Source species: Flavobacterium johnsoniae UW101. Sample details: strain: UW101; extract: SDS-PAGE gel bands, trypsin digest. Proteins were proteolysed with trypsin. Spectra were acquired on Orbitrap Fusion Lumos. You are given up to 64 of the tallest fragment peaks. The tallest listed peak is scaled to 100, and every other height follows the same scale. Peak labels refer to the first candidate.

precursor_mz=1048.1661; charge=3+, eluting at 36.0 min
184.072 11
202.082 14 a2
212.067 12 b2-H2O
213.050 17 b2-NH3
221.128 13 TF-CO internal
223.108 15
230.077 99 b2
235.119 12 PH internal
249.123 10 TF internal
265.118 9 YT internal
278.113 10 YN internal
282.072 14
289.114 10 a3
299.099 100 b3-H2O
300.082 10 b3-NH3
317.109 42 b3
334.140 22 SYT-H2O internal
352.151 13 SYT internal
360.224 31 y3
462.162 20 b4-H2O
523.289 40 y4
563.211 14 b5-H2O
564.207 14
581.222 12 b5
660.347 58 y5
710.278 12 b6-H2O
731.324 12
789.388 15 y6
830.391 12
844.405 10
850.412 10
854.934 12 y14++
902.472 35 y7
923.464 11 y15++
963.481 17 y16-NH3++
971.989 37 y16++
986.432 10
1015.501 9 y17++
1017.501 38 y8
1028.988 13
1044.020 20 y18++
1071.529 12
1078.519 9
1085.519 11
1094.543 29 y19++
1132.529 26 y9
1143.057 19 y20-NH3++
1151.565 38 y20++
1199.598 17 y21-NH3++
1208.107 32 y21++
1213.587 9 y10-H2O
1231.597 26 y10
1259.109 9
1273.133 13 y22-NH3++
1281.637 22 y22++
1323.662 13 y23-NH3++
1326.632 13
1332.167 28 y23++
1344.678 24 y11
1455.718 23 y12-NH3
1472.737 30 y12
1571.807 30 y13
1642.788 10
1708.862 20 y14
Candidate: NDSYTFLNTGSPHHVQIVDDLEHYNVK (99%)
Formula: C139H204N38O46 | Precursor mass error: -0.9 ppm | Matched intensity: 86% | Order not fixed by the main ion series: N1-D2, N25-K27